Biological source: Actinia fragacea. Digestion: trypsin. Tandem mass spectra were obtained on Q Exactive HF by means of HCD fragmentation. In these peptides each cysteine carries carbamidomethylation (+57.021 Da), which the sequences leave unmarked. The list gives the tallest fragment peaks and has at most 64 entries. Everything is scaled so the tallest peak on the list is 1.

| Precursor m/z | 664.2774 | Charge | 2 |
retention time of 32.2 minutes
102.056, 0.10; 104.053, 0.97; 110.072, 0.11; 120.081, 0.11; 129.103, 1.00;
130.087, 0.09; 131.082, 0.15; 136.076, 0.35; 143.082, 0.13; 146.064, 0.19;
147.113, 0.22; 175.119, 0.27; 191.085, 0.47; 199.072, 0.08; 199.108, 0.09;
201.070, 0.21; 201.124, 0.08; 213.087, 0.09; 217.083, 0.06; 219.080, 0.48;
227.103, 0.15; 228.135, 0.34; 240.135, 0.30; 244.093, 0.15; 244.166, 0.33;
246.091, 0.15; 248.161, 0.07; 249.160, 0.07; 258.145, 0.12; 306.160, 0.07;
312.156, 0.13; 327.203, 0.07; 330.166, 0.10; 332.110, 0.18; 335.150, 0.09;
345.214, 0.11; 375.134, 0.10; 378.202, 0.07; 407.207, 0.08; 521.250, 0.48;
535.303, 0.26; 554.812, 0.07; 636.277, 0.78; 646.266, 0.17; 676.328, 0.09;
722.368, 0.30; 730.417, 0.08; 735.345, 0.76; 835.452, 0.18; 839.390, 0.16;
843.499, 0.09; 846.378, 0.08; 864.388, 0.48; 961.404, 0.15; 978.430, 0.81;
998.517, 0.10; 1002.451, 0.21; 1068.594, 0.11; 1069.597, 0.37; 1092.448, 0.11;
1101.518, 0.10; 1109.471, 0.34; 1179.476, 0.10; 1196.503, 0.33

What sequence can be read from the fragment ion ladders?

Precursor m/z = 664.2774, charge = 2+, neutral mass = 1326.540 Da.

The y series goes from the C-terminus, and its starting value is water plus a proton (19.018):
y1 175.119: +156.101 = R
y2 306.160: +131.041 = M
y3 407.207: +101.047 = T
y4 521.250: +114.043 = N
y5 636.277: +115.027 = D
y6 735.345: +99.068 = V
y7 864.388: +129.043 = E
y8 978.430: +114.042 = N
y9 1109.471: +131.041 = M
y10 1196.503: +87.032 = S
From the last y ion up to MH+: 131.04 = M

With a calculated mass of 1326.537 Da, MSMNEVDNTMR is the matched peptide.

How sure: 0.99
Fragment ions:
104.053  imm(M)
978.430  y8
636.277  y5
735.345  y6
219.080  b2
864.388  y7
521.250  y4
191.085  a2
1109.471  y9
1196.503  y10
175.119  y1
201.070  b2-H2O
332.110  b3-H2O
244.093  internal NE
246.091  internal MN
961.404  y8-NH3
1092.448  y9-NH3
102.056  imm(E)
1179.476  y10-NH3
375.134  internal MNE
407.207  y3
846.378  y7-H2O
306.160  y2